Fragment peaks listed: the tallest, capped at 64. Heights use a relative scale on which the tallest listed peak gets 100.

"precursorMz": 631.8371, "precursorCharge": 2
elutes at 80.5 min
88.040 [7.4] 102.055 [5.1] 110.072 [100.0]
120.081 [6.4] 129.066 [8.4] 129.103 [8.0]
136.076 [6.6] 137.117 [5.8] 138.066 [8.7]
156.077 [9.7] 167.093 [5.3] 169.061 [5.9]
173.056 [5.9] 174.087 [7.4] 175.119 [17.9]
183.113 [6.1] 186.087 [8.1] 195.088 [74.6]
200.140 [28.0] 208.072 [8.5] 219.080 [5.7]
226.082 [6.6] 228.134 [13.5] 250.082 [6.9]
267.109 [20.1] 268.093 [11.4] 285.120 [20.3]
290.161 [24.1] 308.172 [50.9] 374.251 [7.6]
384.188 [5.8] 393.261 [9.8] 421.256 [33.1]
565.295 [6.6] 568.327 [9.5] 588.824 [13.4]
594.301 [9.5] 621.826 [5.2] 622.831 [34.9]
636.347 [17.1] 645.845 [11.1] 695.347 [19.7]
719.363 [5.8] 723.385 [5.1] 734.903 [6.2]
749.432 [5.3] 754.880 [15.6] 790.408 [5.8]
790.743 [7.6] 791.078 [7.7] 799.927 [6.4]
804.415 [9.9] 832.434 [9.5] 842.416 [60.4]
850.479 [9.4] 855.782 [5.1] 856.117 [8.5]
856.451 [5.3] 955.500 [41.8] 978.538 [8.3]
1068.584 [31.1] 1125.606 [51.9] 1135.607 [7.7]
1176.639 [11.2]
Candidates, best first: {"HGLIFTTGFNR": "confident, 99%"}
Modifications: none
Calculated monoisotopic mass: 1261.6568 Da
Precursor mass error: +2.3 ppm
Explained intensity: 58%
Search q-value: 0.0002
Taxon: Drosophila melanogaster
What each peak is: 110.072 (H immonium), 120.081 (F immonium), 167.093 (a2+), 175.119 (y1+), 195.088 (b2+), 290.161 (b3-H2O+), 308.172 (b3+), 393.261 (a4+), 421.256 (b4+), 568.327 (b5+), 594.301 (y5+), 622.831 (parent-H2O++), 695.347 (y6+), 842.416 (y7+), 955.500 (y8+), 1068.584 (y9+), 1125.606 (y10+)

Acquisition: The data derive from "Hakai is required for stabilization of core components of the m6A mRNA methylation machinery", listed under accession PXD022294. Derived from Drosophila melanogaster. The sample: strain: S2R+; material: cells; silac mix: Hakai knockdown (heavy) vs lacZ control knockdown (light), forward. The enzyme used for digestion was trypsin. Instrument: Q Exactive Plus, HCD.